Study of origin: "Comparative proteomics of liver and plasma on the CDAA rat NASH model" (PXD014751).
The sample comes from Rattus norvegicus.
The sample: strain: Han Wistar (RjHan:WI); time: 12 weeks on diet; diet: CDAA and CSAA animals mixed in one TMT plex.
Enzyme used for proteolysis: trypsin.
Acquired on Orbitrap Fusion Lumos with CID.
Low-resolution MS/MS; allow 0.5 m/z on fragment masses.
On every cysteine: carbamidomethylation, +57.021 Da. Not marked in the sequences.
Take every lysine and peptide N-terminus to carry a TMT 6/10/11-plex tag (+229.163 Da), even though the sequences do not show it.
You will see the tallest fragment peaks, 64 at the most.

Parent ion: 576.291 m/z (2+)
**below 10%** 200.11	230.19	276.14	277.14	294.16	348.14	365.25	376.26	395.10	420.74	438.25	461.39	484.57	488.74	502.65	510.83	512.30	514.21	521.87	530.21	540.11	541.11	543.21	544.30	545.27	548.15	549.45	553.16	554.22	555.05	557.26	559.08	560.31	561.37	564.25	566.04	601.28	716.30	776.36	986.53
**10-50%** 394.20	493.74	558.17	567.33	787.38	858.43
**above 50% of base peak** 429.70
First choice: EIEDAAQF, 99%
Elemental formula: C48[13C]4H79N10[15N]O18
Calculated mass: 1150.5709 Da
Matched intensity: 32%
Observed mass: 1150.567 Da
Residues whose order the peaks leave open: E1-E3
Annotated peaks:
- 276.14: y2-H2O
- 294.16: y2
- 567.33: precursor-H2O++
- 601.28: b3
- 716.30: b4
- 787.38: b5
- 858.43: b6
- 986.53: b7